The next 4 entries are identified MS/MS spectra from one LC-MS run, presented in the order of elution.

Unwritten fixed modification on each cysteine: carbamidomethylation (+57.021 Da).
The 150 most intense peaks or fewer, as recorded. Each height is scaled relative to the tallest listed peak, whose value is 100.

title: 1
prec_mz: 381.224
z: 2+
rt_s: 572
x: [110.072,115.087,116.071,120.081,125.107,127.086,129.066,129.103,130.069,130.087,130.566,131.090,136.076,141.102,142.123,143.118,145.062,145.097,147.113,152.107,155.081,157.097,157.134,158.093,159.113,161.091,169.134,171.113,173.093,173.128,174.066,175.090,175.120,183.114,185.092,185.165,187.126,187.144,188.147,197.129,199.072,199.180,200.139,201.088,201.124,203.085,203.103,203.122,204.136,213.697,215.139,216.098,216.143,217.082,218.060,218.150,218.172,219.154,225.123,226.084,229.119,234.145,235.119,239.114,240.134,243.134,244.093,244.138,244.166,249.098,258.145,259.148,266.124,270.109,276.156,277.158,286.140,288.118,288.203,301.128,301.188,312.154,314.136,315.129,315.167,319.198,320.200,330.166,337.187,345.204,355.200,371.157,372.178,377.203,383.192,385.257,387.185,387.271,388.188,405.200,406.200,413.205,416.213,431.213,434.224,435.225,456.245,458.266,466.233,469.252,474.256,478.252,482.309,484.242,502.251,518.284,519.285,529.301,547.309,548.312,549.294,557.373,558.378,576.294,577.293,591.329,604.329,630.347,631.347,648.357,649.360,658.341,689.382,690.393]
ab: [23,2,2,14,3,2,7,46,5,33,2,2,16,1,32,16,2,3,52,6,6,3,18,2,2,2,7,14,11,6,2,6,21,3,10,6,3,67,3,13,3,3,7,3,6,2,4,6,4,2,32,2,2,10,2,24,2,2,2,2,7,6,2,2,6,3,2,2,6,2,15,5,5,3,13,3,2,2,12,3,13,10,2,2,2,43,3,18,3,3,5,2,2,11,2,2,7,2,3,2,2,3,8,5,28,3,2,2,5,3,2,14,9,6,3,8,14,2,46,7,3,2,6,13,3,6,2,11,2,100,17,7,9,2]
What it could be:
  ITLDTAK [probable, 95%]
Modifications: none | Share of listed intensity explained: 55% | Order not shown by the fragments: none
Identified fragments:
y1-18: 129.103
y1-17: 130.087
y1-17 isotope: 131.090
int(TA-28): 145.097
y1: 147.113
int(TA-18): 155.081
int(TA): 173.093
a2: 187.144
a2 isotope: 188.147
b2-18: 197.129
int(DT-18): 199.072
y2-18: 200.139
y2-17: 201.124
b2: 215.139
b2 isotope: 216.143
int(DT): 217.082
y2: 218.150
y2 isotope: 219.154
int(LD): 229.119
int(DTA-18): 270.109
int(DTA): 288.118
y3-18: 301.188
int(TLD-18): 312.154
y3: 319.198
y3 isotope: 320.200
int(TLD): 330.166
y4-18: 416.213
int(TLDT): 431.213
y4: 434.224
y4 isotope: 435.225
y5-18: 529.301
y5: 547.309
y5 isotope: 548.312
y6-18: 630.347
y6-18 isotope: 631.347
y6: 648.357
y6 isotope: 649.360

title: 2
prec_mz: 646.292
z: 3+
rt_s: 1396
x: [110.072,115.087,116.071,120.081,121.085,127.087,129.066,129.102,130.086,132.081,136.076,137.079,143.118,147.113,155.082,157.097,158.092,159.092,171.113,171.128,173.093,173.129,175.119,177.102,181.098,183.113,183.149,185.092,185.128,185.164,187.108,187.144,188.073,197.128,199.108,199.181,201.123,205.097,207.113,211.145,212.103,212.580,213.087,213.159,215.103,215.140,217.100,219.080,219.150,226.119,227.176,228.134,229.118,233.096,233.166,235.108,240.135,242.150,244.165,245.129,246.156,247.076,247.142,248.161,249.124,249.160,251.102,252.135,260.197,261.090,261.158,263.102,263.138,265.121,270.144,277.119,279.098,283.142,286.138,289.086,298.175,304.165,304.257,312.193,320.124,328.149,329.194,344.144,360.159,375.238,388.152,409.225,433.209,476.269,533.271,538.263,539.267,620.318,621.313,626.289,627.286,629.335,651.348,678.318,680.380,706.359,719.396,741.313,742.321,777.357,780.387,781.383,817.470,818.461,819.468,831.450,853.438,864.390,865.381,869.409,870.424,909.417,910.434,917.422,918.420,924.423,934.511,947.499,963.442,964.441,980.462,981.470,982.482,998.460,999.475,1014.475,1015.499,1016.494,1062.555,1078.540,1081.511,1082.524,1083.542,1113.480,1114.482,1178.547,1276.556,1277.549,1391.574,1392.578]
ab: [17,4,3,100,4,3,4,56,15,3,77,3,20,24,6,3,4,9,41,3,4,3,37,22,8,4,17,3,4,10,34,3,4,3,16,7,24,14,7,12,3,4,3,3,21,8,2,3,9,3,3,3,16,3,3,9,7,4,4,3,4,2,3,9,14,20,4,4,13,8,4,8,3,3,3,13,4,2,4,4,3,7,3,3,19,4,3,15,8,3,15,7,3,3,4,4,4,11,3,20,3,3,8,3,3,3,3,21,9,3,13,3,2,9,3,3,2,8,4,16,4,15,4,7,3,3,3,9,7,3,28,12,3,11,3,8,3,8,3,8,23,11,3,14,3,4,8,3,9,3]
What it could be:
  IGFDLDYDEKDSSYNR [probable, 95%]
Modifications: none | Share of listed intensity explained: 32% | Order not shown by the fragments: I1-G2, F3-D4, S12-N15
Identified fragments:
imm(F): 120.081
imm(F) isotope: 121.085
imm(Y): 136.076
imm(Y) isotope: 137.079
a2: 143.118
y1-17: 158.092
b2: 171.113
y1: 175.119
int(GFD): 320.124
int(DLD): 344.144
b4: 433.209
y5: 626.289
y6: 741.313
y6 isotope: 742.321
y7: 869.409
y8: 998.460
y9: 1113.480
y9 isotope: 1114.482
b10-18: 1178.547
y10: 1276.556
y10 isotope: 1277.549
y11: 1391.574
y11 isotope: 1392.578

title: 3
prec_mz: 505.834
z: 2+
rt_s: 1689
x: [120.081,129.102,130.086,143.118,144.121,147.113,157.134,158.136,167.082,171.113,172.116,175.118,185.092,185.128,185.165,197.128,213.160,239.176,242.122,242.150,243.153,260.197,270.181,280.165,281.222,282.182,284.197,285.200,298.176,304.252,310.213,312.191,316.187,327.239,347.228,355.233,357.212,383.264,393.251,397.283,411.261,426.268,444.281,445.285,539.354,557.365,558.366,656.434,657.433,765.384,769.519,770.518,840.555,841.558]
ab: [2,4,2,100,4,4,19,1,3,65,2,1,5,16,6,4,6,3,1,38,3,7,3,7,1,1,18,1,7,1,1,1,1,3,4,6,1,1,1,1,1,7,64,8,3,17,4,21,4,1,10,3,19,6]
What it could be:
  GLALSPVLLK [probable, 85%]
Modifications: none | Share of listed intensity explained: 72% | Order not shown by the fragments: G1-L2, S5-L8
Identified fragments:
y1-18: 129.102
y1-17: 130.086
a2: 143.118
a2 isotope: 144.121
y1: 147.113
int(LA-28): 157.134
int(LA-28) isotope: 158.136
int(SP-18): 167.082
b2: 171.113
b2 isotope: 172.116
int(SP): 185.092
int(LA): 185.128
int(VL-28): 185.165
int(PV): 197.128
int(VL): 213.160
b3: 242.150
b3 isotope: 243.153
y2: 260.197
int(LSP-18): 280.165
int(LSP): 298.176
int(PVL): 310.213
a4: 327.239
b4: 355.233
y6: 656.434
y6 isotope: 657.433
y7: 769.519
y7 isotope: 770.518
y8: 840.555
y8 isotope: 841.558

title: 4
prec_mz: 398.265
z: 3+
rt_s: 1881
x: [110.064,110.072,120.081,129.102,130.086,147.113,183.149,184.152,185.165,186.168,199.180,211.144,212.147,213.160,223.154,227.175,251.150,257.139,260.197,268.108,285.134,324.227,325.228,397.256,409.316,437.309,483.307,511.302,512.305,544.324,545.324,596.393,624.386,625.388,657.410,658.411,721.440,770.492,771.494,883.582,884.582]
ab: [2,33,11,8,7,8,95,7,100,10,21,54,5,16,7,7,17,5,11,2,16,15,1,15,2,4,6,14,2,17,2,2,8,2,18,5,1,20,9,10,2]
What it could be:
  LVPLIIFHLK [probable, 95%]
Modifications: none | Share of listed intensity explained: 94% | Order not shown by the fragments: L1-V2, F7-H8
Identified fragments:
imm(H): 110.072
imm(F): 120.081
y1-18: 129.102
y1-17: 130.086
y1: 147.113
int(PL-28): 183.149
int(PL-28) isotope: 184.152
a2: 185.165
a2 isotope: 186.168
int(LI-28): 199.180
int(PL): 211.144
int(PL) isotope: 212.147
b2: 213.160
int(HL-28): 223.154
int(LI): 227.175
int(HL): 251.150
int(FH-28): 257.139
y2: 260.197
int(FH): 285.134
int(PLI): 324.227
int(PLI) isotope: 325.228
int(PLII): 437.309
int(IIFH): 511.302
int(IIFH) isotope: 512.305
y4: 544.324
y4 isotope: 545.324
y5: 657.410
y5 isotope: 658.411
int(PLIIFH): 721.440
y6: 770.492
y6 isotope: 771.494
y7: 883.582
y7 isotope: 884.582

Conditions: Digestion enzyme: trypsin. Instrument | Q Exactive.